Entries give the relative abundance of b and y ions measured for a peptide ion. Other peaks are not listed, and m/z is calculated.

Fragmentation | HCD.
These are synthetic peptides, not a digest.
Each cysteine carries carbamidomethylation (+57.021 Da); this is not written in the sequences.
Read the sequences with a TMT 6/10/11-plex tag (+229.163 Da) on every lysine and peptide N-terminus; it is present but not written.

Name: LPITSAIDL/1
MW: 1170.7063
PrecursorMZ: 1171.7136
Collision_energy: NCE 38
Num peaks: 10
247.129 2 y2+
343.254 100 b1+
440.307 19 b2+
553.391 18 b3+
654.439 14 b4+
741.471 17 b5+
812.508 11 b6+
829.467 1 y8+
925.592 2 b7+
1040.619 4 b8+

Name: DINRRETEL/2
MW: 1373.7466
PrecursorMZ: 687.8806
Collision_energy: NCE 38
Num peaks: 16
132.102 2 y1+
345.197 44 b1+
364.716 5 b4++
442.767 29 b5++
458.281 8 b2+
459.244 30 y7++
507.288 18 b6++
515.786 100 y8++
557.812 6 b7++
572.324 11 b3+
622.333 50 b8++
647.336 11 y5+
728.425 5 b4+
803.437 4 y6+
917.480 4 y7+
1030.564 9 y8+

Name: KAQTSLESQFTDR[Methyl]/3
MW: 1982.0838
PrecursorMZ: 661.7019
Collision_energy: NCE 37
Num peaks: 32
189.135 100 y1+
294.218 14 b1++
304.162 4 y2+
329.736 14 b2++
393.766 43 b3++
405.209 7 y3+
444.289 26 b4++
487.805 58 b5++
544.347 30 b6++
552.278 11 y4+
587.428 6 b1+
608.869 54 b7++
652.385 30 b8++
658.465 3 b2+
663.320 4 y11++
680.336 5 y5+
716.414 27 b9++
767.368 24 y6+
786.524 3 b3+
789.948 6 b10++
840.472 3 b11++
887.571 2 b4+
896.411 16 y7+
897.986 14 b12++
974.604 2 b5+
1009.495 7 y8+
1087.688 2 b6+
1096.527 10 y9+
1197.575 9 y10+
1216.730 3 b7+
1325.633 3 y11+
1396.670 6 y12+

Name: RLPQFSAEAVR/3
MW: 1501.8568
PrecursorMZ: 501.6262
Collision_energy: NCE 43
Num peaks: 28
175.119 100 y1+
193.639 40 b1++
250.181 2 b2++
274.187 7 y2+
298.708 11 b3++
345.224 40 y3+
362.737 17 b4++
386.271 13 b1+
436.271 9 b5++
474.267 19 y4+
479.787 32 b6++
499.355 2 b2+
502.762 3 y9++
515.306 31 b7++
545.304 24 y5+
579.827 61 b8++
596.408 11 b3+
615.346 12 b9++
632.336 38 y6+
664.880 2 b10++
724.467 3 b4+
779.405 22 y7+
907.463 4 y8+
958.567 1 b6+
1004.516 11 y9+
1029.604 2 b7+
1117.600 2 y10+
1158.647 3 b8+

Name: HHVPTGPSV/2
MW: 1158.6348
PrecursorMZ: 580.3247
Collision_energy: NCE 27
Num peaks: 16
205.118 1 y2+
302.171 17 y3+
350.708 1 b4++
359.193 12 y4+
367.229 6 b1+
401.232 3 b5++
429.743 5 b6++
460.240 3 y5+
478.269 2 b7++
504.288 19 b2+
521.785 12 b8++
557.293 83 y6+
603.356 100 b3+
656.361 5 y7+
801.457 6 b5+
858.478 8 b6+

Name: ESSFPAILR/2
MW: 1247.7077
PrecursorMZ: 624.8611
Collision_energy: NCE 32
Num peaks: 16
175.119 98 y1+
288.203 7 y2+
359.213 37 b1+
401.287 1 y3+
446.245 16 b2+
472.324 2 y4+
533.277 25 b3+
569.377 25 y5+
680.345 90 b4+
716.445 10 y6+
777.398 5 b5+
803.477 15 y7+
848.435 100 b6+
890.509 52 y8+
961.519 60 b7+
1074.603 30 b8+